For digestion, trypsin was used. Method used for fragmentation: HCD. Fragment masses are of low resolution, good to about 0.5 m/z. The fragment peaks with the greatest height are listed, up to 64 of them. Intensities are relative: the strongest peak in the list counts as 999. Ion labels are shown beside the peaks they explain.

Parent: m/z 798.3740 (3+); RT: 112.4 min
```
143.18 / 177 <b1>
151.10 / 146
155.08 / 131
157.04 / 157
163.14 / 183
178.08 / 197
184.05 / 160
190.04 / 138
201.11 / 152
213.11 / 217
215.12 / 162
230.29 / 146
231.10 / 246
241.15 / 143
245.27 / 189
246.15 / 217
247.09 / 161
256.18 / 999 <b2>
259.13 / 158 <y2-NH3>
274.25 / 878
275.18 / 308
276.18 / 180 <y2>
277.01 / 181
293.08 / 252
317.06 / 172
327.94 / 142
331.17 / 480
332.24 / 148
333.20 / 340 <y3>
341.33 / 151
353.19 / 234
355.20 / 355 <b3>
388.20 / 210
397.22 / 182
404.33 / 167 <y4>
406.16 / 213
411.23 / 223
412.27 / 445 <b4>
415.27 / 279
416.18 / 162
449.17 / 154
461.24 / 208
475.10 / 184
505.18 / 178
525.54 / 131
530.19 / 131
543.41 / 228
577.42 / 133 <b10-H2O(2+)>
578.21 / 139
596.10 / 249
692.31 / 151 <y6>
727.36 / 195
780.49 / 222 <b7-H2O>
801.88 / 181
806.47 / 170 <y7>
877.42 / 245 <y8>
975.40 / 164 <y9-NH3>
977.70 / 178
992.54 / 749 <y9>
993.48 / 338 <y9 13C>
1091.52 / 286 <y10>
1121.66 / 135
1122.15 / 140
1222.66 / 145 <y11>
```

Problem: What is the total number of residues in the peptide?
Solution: It contains 21 residues.

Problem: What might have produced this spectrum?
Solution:
* (carb)-VLVGLC(cam)IVNC(cam)MVDANC(cam)QAGEK: 0.90

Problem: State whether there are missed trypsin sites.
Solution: None.

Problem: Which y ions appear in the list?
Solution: y2, y3, y4, y6, y7, y8, y9, y10 and y11.

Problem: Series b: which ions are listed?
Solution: b1, b2, b3 and b4.

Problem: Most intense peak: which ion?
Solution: Identity of m/z 256.18: b2 - the first 2 residues (VL), charge 1+.